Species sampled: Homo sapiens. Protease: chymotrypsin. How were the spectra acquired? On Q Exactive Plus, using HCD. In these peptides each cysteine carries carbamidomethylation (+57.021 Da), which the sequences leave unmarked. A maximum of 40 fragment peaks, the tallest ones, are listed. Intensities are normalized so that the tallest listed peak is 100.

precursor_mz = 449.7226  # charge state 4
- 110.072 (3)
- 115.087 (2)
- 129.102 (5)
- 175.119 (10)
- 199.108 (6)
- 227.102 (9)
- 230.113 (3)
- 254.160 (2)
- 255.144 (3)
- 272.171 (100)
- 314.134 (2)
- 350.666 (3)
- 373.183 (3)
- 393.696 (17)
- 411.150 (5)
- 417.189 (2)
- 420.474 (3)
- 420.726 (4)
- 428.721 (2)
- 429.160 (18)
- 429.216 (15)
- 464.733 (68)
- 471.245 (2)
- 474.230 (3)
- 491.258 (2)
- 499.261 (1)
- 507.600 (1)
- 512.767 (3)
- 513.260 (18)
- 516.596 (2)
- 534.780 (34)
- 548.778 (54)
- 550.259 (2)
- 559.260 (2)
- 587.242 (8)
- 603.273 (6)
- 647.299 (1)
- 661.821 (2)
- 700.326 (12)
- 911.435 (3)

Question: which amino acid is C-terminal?
Arginine, symbol R.

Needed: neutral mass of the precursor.
Result 1794.861 Da; calc: (m/z − 1.00728) × 4.

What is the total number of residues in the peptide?
17 amino acid residues.

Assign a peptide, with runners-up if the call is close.
TRDARADAAPAPESDPR
Match probability: 99%
Not ruled out: none close

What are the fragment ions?
y(1) 175.119, y(2) 272.171, y(4) 474.230, y(5) 603.273, y(6) 700.326, y(6)(2+) 350.666, b(3) 373.183, b(7)(2+) 393.696, b(8)(2+) 429.216, b(9)(2+) 464.733, b(10)(2+) 513.260, b(11)(2+) 548.778, b(13)(2+) 661.821, y(2)-18 254.160, y(2)-17 255.144, b(9)-17 911.435, int(PE-28) 199.108, int(PE) 227.102, int(PES) 314.134, int(PESD) 429.160

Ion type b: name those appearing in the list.
b3, b7, b8, b9, b10, b11 and b13.

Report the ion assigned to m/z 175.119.
The ion at m/z 175.119 is y(1), corresponding to the last residue (R), charge 1+.

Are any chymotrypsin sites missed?
None.

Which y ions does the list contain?
y1, y2, y4, y5 and y6.